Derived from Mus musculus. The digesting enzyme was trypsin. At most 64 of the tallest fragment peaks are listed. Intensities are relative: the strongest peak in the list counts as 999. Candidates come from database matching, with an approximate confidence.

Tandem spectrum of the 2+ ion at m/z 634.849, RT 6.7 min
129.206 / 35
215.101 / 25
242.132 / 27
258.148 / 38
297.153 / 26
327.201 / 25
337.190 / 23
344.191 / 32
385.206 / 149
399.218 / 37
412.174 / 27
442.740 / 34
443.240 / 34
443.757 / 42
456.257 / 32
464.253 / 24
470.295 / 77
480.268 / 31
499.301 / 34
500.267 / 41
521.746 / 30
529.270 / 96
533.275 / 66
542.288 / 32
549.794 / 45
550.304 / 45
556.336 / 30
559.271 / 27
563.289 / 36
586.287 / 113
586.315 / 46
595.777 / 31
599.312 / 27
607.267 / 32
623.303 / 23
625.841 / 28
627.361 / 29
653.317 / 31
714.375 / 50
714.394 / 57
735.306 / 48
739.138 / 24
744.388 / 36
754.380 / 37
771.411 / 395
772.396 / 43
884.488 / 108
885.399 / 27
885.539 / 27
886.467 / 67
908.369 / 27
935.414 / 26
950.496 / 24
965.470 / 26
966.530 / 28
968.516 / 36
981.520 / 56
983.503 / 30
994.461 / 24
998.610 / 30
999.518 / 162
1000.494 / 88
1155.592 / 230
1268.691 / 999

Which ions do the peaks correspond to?
529.270 y4 | 586.287 y5 | 714.394 y6 | 771.411 y7 | 884.488 y8 | 999.518 y9 | 500.267 y9(2+) | 549.794 y10(2+) | 1155.592 y11 | 385.206 b4 | 966.530 b10 | 754.380 y7-17 | 981.520 y9-18 | 625.841 precursor-18(2+) | 1268.691 precursor

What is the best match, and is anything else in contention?
LGVDIGKGPEQR
Assignment confidence: very high